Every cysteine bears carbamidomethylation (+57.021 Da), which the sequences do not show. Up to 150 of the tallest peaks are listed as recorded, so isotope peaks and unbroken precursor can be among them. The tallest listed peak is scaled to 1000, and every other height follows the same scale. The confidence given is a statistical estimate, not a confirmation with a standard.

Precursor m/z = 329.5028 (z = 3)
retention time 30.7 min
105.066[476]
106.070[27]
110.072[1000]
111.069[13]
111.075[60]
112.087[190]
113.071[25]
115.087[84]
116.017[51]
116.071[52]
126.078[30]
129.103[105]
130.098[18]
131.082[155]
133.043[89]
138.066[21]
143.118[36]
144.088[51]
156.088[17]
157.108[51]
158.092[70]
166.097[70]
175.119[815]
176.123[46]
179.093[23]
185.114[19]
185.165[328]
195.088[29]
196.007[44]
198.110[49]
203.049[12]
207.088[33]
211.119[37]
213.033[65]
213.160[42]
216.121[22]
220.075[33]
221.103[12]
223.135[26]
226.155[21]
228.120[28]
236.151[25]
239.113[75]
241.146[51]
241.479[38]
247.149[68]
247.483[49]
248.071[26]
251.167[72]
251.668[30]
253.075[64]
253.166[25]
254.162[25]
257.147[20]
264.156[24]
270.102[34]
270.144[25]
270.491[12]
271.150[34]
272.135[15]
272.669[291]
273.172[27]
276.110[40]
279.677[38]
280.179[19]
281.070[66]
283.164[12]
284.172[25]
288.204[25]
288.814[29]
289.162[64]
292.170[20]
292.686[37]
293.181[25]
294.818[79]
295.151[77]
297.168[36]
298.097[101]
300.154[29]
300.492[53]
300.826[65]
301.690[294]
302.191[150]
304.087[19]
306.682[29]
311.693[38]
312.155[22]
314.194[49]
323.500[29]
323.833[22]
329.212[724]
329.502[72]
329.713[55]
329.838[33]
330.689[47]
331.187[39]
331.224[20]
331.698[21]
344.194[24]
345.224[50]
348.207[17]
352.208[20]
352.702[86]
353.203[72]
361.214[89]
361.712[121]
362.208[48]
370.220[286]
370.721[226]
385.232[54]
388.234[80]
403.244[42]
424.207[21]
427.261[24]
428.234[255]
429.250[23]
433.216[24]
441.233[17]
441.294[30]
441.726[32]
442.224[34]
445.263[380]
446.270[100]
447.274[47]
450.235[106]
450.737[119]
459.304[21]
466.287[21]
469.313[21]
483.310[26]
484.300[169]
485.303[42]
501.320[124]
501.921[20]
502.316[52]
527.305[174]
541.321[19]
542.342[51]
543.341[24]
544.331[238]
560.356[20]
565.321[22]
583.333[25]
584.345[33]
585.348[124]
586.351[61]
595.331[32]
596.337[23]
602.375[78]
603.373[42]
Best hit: SCHTGLRR
Posterior probability: 0.99
Mods: only the fixed ones; Precursor mass error: -1.0 ppm; Bond coverage: 6 of 7; From protein: Lactotransferrin (LTF, P02788); Location: 133-140; Residues the ladder does not order: G5-L6
Fragment annotation: 110.072 -> imm. H, 111.075 -> imm. H isotope, 112.087 -> imm. R-NH3, 133.043 -> imm. C(cam), 157.108 -> y1-H2O, 158.092 -> y1-NH3, 175.119 -> y1, 176.123 -> y1 isotope, 220.075 -> a2, 247.149 -> y6+++, 247.483 -> y6+++ isotope, 248.071 -> b2, 251.167 -> y4++, 251.668 -> y4++ isotope, 292.686 -> y5-H2O++, 293.181 -> y5-NH3++, 300.492 -> y7+++, 301.690 -> y5++, 302.191 -> y5++ isotope, 314.194 -> y2-NH3, 323.500 -> precursor-H2O+++, 323.833 -> precursor-H2O+++ isotope, 329.502 -> precursor+++, 329.838 -> precursor+++ isotope, 331.224 -> y2, 361.214 -> y6-H2O++, 370.220 -> y6++, 370.721 -> y6++ isotope, 441.233 -> y7-H2O++, 441.726 -> y7-NH3++, 442.224 -> y7-NH3++ isotope, 450.235 -> y7++, 450.737 -> y7++ isotope, 484.300 -> y4-NH3, 485.303 -> y4-NH3 isotope, 501.320 -> y4, 585.348 -> y5-NH3, 586.351 -> y5-NH3 isotope, 602.375 -> y5, 603.373 -> y5 isotope

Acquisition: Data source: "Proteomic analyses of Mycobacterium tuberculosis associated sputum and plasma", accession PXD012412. The study covers Mycobacterium tuberculosis and Homo sapiens. Recorded for this sample: extract: FASP tryptic digest. Proteolysis: trypsin. Note that the data were acquired on Q Exactive with HCD fragmentation.